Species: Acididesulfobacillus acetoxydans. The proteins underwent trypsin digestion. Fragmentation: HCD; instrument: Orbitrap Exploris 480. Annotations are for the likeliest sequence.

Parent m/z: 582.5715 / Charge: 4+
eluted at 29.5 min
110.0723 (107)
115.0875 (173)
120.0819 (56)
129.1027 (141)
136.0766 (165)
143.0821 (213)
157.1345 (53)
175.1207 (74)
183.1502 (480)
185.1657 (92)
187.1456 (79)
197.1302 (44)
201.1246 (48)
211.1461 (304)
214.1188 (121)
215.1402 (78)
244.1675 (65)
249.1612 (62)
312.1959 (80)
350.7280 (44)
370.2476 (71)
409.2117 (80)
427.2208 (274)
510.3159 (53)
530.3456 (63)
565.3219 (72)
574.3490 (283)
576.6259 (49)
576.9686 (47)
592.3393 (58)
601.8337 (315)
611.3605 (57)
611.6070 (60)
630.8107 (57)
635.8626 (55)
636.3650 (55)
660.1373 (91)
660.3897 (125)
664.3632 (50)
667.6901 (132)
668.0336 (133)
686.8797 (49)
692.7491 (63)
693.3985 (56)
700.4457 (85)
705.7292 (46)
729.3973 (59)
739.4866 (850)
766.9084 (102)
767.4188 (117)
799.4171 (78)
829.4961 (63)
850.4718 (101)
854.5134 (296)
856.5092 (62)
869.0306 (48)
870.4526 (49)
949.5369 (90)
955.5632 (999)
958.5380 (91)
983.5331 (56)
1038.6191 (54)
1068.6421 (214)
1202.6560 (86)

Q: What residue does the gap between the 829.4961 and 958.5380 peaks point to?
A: A difference of 129.0419 is observed; it matches glutamate (E), residue mass 129.0426.

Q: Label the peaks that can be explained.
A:
* 175.1207 = y(1) +R
* 530.3456 = y(4) +IKN
* 700.4457 = y(6) +GL
* 350.7280 = y(6)++
* 829.4961 = y(7) +E
* 958.5380 = y(8) +E
* 1202.6560 = y(10) +PF
* 601.8337 = y(10)++
* 686.8797 = y(12)++ +GI
* 565.3219 = y(15)+++ +HAL
* 667.6901 = y(18)+++ +GYS
* 143.0821 = b(2) +AA
* 214.1188 = b(3) +A
* 115.0875 = a(2)
* 110.0723 = immonium H
* 120.0819 = immonium F
* 136.0766 = immonium Y

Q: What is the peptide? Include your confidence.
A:
  AAALGYSHALGIPFEEGLIKNR [0.99]

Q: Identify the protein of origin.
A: Amidophosphoribosyltransferase (purF, A0A8S0X4Q0), residues 296 to 317.